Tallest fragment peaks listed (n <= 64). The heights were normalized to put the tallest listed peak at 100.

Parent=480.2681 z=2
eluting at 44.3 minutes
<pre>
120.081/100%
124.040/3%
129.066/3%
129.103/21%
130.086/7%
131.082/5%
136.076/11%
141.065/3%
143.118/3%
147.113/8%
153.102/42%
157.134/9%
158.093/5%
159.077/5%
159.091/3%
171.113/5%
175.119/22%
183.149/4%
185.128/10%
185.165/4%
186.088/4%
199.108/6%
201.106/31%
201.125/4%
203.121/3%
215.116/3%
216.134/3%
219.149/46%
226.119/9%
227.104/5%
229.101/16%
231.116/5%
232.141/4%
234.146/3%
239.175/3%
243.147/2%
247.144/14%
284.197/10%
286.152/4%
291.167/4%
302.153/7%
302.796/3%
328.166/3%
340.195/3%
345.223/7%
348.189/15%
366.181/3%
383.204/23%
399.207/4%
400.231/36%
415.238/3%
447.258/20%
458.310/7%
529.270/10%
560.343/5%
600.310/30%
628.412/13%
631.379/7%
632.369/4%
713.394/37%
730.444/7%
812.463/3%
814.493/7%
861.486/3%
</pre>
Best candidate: FVIAEPQR
Reliability: 99%
Theoretical neutral mass: 958.5236 Da
Precursor mass error: -2.0 ppm
Protein match: Hydrogenase-4 component A (hyfA, B4EXC7)
Neutral mass: 958.522 Da
Assignments: imm. F 120.081 | internal IA-CO 157.134 | y1-NH3 158.093 | y1 175.119 | internal IA 185.128 | internal EP-CO 199.108 | a2 219.149 | internal PQ 226.119 | internal EP 227.104 | b2 247.144 | internal VIA 284.197 | y2-NH3 286.152 | y3-NH3 383.204 | y3 400.231 | y4 529.270 | y5 600.310 | y6 713.394 | y7 812.463

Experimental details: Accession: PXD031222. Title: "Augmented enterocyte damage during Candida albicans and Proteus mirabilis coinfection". Species in the dataset: Candida albicans and Proteus mirabilis HI4320. Experimental condition: strain: HI4320; medium: KBM cell culture medium; treatment: none (unconditioned medium); time: 5 h. Peptides were produced with trypsin as the protease. Instrument = Q Exactive HF.